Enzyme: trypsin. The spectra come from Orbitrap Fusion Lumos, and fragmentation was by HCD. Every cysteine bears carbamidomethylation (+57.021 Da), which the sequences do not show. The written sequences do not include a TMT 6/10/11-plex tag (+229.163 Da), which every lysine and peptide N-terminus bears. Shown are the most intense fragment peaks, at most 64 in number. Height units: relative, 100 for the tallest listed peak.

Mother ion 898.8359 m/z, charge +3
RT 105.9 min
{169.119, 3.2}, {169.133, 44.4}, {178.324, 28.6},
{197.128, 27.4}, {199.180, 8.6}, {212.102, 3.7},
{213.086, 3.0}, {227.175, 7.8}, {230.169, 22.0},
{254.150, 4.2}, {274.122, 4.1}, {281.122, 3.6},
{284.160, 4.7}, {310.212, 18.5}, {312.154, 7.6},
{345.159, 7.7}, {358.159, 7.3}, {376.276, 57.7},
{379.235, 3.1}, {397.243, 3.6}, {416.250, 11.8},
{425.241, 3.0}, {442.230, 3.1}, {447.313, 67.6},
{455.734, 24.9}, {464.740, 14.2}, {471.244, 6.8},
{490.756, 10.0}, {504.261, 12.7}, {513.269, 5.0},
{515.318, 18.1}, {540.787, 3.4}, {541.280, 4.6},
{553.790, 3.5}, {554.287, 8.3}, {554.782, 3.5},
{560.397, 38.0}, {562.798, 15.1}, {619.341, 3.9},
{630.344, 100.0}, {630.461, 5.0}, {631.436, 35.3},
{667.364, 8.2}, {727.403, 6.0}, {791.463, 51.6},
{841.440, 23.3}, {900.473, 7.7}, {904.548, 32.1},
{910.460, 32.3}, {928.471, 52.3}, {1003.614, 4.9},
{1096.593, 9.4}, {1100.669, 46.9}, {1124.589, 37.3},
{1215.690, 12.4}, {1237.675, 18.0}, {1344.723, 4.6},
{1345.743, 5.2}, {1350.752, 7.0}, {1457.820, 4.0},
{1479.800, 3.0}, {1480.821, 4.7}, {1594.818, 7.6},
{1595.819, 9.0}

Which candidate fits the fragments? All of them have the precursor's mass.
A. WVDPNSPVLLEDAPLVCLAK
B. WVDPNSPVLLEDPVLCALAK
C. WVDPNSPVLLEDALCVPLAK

Choice B (WVDPNSPVLLEDPVLCALAK).

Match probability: 0.99
Interpreted peaks: 169.133: int PV-CO, 197.128: int PV, 199.180: int LL-CO, 212.102: int PN, 213.086: int DP, 227.175: int LL, 230.169: cleaved tag, 274.122: int LC, 284.160: int SPV, 310.212: int PVL, 312.154: int VDP, 345.159: int LCA, 358.159: int LED, 376.276: y1, 397.243: int SPVL, 416.250: b1, 425.241: int DPVL, 447.313: y2, 471.244: int LLED, 515.318: b2, 541.280: int PVLCA, 560.397: y3, 630.344: b3, 631.436: y4, 667.364: int PVLLED, 727.403: b4, 791.463: y5, 841.440: b5, 900.473: a6, 904.548: y6, 910.460: b6-H2O, 928.471: b6, 1003.614: y7, 1096.593: a8, 1100.669: y8, 1124.589: b8, 1215.690: y9, 1237.675: b9, 1350.752: b10, 1457.820: y11, 1479.800: b11, 1594.818: b12, 1595.819: b12 13C